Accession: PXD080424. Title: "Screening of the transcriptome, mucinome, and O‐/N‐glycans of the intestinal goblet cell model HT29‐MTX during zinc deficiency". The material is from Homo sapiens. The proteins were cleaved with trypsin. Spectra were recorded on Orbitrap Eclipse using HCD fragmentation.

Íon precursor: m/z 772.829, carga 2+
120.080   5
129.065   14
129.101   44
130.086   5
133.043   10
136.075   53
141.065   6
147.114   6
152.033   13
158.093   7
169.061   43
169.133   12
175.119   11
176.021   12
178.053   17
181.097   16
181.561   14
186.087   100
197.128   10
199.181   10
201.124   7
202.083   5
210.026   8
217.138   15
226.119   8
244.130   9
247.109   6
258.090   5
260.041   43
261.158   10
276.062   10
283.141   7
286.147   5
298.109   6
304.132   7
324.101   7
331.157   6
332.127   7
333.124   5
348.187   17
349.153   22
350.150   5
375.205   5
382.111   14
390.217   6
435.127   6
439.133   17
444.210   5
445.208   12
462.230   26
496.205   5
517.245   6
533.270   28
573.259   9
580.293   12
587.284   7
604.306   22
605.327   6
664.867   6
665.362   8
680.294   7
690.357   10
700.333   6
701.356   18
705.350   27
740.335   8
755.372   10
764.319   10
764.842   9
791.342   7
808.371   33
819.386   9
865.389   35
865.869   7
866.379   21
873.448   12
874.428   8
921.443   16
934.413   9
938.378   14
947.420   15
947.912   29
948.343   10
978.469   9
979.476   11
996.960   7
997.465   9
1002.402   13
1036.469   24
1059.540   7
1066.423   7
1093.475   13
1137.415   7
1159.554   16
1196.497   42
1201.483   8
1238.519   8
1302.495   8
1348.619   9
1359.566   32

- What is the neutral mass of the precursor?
  With 1.00728 as the proton mass, (m/z − 1.00728) × 2 = 1543.643 Da.

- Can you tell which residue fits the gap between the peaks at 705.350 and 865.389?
  The gap equals 160.039 and corresponds to cysteine (C) with carbamidomethylation, which has a residue mass of 160.031.

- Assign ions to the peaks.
  147.11 -> y1, 261.16 -> y2, 348.19 -> y3, 462.23 -> y4, 533.27 -> y5, 604.31 -> y6, 705.35 -> y7, 865.39 -> y8, 978.47 -> y9, 1093.48 -> y10, 129.10 -> y1-H2O, 130.09 -> y1-NH3, 244.13 -> y2-NH3, 331.16 -> y3-NH3, 445.21 -> y4-NH3, 587.28 -> y6-NH3, 435.13 -> b3-NH3, 764.32 -> p-NH3++, 333.12 -> internal-C[Carbamidomethyl]TA, 133.04 -> C(cam) immonium, 136.08 -> Y immonium

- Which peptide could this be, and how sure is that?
  #1 QYC[Carbamidomethyl]DIC[Carbamidomethyl]TAANSNK	near certain

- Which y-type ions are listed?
  y1, y2, y3, y4, y5, y6, y7, y8, y9 and y10.

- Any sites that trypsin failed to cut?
  No site was missed.

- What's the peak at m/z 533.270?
  The ion y5 gives the peak at m/z 533.270; it corresponds to the last 5 residues (ANSNK), charge 1+.

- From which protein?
  Laminin subunit alpha-5 (LAMA5, O15230), residues 101 to 113.